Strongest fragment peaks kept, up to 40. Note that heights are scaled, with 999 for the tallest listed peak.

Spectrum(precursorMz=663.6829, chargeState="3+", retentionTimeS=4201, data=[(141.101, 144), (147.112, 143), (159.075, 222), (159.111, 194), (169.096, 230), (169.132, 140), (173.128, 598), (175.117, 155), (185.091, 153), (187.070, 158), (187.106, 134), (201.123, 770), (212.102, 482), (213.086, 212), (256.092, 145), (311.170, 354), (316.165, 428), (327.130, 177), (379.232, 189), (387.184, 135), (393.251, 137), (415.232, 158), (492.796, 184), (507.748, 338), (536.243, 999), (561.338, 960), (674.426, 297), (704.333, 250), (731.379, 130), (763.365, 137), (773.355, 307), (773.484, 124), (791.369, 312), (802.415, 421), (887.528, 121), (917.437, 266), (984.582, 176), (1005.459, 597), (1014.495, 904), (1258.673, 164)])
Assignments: 147.112 -> y1, 393.251 -> y3, 561.338 -> y5, 674.426 -> y6, 773.484 -> y7, 887.528 -> y8, 984.582 -> y9, 492.796 -> y9 2+, 536.243 -> b4, 704.333 -> b6, 791.369 -> b7, 1005.459 -> b9, 773.355 -> b7-H2O, 387.184 -> b7-H2O 2+, 763.365 -> a7, 311.170 -> int(PNV), 316.165 -> int(PAF), 327.130 -> int(DPN), 415.232 -> int(PAFV)
Matches: {"YRTDPASVDPNVIPAFVK": 0.99}
PTMs: none
Theoretical neutral mass: 1988.0367 Da
Error: -5.0 ppm
Cleavages seen: 10 of 17
Protein match: Aminopeptidase (NITMOv2_0271, A0A0K2G701)
Species: Nitrospira moscoviensis
Neutral mass: 1988.027 Da
Order not fixed by the main ion series: Y1-D4, P5-A6, V8-D9, P14-A15, F16-V17

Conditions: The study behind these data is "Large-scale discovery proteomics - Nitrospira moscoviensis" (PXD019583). Sample organism: Nitrospira moscoviensis. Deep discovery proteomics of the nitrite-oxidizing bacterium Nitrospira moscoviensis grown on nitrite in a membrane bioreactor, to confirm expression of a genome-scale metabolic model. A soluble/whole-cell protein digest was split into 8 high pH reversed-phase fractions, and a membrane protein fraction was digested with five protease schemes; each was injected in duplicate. Sample details: run type: fraction series; strain: M-1; genome: NZ_CP011801.1; material: cells; medium: NOB mineral salts medium with nitrite; setting: membrane bioreactor, steady state; extract: soluble protein fraction, high pH reversed-phase fractionated; fraction: high pH fraction 5. The protease used was trypsin. Instrument of acquisition: Q Exactive.